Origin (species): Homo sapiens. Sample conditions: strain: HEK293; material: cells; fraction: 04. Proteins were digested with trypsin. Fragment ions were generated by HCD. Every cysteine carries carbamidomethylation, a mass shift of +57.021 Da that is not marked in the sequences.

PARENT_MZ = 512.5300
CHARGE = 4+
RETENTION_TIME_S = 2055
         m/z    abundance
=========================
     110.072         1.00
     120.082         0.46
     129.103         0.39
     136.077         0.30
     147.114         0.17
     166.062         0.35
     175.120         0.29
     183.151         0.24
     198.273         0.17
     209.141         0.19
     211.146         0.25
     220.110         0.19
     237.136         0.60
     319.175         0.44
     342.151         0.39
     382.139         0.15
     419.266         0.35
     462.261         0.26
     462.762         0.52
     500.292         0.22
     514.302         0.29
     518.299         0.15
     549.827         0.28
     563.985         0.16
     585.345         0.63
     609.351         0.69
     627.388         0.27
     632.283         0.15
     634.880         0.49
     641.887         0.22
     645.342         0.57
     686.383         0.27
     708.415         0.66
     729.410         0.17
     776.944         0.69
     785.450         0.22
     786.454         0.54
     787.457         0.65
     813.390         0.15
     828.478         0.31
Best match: IDEHHFVAVALRKPDGSR
Certainty: 99%
Runners-up: -
Modified residues: none
Calculated mass: 2046.0759 Da
Bonds covered: 10 of 17
Source protein: L-aminoadipate-semialdehyde dehydrogenase-phosphopantetheinyl transferase (AASDHPPT, Q9NRN7)
Location: 235-252
Explained peaks: 110.072 [immonium H], 120.082 [immonium F], 175.120 [y1], 319.175 [y3], 382.139 [int(DEH)], 500.292 [y9(2+)], 518.299 [y14(3+)], 549.827 [y10(2+)], 563.985 [y15(3+)], 585.345 [y11(2+)], 632.283 [b5], 634.880 [y12(2+)], 645.342 [y17(3+)], 708.415 [y13(2+)], 776.944 [y14(2+)]